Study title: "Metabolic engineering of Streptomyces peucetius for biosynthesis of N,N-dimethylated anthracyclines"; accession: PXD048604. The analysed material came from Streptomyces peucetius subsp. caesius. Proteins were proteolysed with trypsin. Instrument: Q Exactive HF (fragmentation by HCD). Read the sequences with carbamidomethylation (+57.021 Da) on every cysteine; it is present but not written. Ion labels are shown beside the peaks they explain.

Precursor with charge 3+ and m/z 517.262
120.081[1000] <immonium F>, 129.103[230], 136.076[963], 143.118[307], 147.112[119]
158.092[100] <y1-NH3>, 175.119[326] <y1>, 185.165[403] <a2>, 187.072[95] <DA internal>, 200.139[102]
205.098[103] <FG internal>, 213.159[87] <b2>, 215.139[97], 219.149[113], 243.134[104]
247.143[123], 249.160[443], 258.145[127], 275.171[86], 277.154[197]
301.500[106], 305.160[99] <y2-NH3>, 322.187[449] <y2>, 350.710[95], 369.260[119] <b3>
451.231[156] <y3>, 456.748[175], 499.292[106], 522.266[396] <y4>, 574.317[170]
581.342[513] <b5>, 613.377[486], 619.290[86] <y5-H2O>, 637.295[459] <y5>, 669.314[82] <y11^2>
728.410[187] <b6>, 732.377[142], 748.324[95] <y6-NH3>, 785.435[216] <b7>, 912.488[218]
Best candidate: VIRPDFGQDAEFR (99%)
Modified residues: none
Calculated mass: 1548.7685 Da
Share of listed intensity explained: 52%
Source protein: Serine/threonine protein kinase (OGH68_30570, A0ABY6IED4)
Location: 54-66
Species: Streptomyces peucetius
Residues the ladder does not order: V1-I2, P4-D5